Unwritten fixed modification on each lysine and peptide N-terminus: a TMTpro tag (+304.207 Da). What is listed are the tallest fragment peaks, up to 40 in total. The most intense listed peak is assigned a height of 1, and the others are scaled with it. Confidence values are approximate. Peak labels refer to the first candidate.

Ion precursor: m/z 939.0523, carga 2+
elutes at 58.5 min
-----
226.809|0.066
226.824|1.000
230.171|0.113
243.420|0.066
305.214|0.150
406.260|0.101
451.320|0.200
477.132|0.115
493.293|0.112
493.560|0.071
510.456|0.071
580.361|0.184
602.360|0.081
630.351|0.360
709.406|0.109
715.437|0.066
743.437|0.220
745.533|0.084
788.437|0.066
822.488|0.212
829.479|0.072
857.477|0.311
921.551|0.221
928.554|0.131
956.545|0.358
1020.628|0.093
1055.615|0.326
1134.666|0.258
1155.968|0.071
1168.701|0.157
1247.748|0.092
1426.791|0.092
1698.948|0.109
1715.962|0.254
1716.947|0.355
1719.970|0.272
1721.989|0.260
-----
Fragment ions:
451.320 → y_1 +K
580.361 → y_2 +E
709.406 → y_3 +E
822.488 → y_4 +L
921.551 → y_5 +V
1020.628 → y_6 +V
1134.666 → y_7 +N
1247.748 → y_8 +I
406.260 → b_1 +T
493.293 → b_2 +S
630.351 → b_3 +H
743.437 → b_4 +I
857.477 → b_5 +N
956.545 → b_6 +V
1055.615 → b_7 +V
1168.701 → b_8 +L
1426.791 → b_10 +EE
602.360 → a_3
715.437 → a_4
829.479 → a_5
928.554 → a_6
305.214 → whole tag
First choice: TSHINVVLEEK
Estimated confidence: 99%
Calculated monoisotopic mass: 1876.0915 Da | Share of listed intensity explained: 57% | Protein match: Large ribosomal subunit protein uL22 (rplV, Q6MJ19) | Organism: Bdellovibrio bacteriovorus | Measured neutral mass: 1876.090 Da | Residues whose order the peaks leave open: none

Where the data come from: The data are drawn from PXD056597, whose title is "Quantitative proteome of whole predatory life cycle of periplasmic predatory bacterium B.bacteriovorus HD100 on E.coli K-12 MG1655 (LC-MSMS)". The origin of the sample is Bdellovibrio bacteriovorus HD100. Digestion: trypsin. Mass spectrometer used: Orbitrap Fusion Lumos.